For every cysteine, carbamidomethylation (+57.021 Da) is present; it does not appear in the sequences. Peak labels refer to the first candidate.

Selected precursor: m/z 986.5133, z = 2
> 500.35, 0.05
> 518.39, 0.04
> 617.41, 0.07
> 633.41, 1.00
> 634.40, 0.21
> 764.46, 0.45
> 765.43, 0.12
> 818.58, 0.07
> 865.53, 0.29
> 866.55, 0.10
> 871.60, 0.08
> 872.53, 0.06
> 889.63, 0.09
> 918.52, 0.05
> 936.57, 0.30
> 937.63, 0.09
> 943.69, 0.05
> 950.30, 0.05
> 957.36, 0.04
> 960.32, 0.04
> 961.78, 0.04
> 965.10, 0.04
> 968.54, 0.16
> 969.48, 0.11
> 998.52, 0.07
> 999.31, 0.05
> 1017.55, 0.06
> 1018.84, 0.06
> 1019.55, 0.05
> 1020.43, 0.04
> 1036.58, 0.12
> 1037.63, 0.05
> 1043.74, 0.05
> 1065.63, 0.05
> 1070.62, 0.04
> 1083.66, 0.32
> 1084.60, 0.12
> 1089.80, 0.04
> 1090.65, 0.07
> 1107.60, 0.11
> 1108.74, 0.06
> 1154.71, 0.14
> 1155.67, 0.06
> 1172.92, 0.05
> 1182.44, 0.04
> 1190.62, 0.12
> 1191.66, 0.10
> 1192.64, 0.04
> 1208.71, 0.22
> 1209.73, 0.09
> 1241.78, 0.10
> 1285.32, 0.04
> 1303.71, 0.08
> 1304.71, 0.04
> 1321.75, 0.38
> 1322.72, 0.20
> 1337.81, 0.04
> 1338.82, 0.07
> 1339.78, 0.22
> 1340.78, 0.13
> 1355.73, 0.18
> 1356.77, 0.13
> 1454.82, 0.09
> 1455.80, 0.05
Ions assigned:
500.35  b5-H2O
617.41  b6
633.41  y5
634.40  y5 13C
764.46  y6
765.43  y6 13C
818.58  b8
865.53  y7
866.55  y7 13C
871.60  b9-H2O
889.63  b9
918.52  y8-H2O
936.57  y8
937.63  y8 13C
1019.55  b10-NH3
1020.43  b10-NH3 13C
1036.58  b10
1037.63  b10 13C
1065.63  y9-H2O
1083.66  y9
1084.60  y9 13C
1090.65  b11-NH3
1107.60  b11
1108.74  b11 13C
1154.71  y10
1155.67  y10 13C
1190.62  b12-H2O
1208.71  b12
1209.73  b12 13C
1241.78  y11
1321.75  b13-H2O
1337.81  y12-H2O
1339.78  b13
1340.78  b13 13C
1355.73  y12
1356.77  y12 13C
1454.82  y13
1455.80  y13 13C
Peptide call: AVFSLVNSAFATMPFTLR [99%]
PTMs: none
Theoretical neutral mass: 1971.0288 Da
Precursor error: -8.5 ppm
Bonds covered: 9 of 17
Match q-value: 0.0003
Protein: Peptidase M24 domain-containing protein (CHLRE_13g604650v5, A8JAW4)
Protein positions: 260-277
Residues whose order the peaks leave open: A1-L5, P14-R18

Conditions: Source species: Chlamydomonas reinhardtii. Sample details: run type: fraction series; strain: UTEX 2337 (cell wall-less); material: whole cells; extract: nuclear extract (CelLytic PN kit); method: size exclusion fractionation (BioSep-SEC-s4000), Orbitrap Fusion; fraction: 34. Protein digestion was performed with trypsin. The fragment scans are low resolution (about ±0.5 m/z).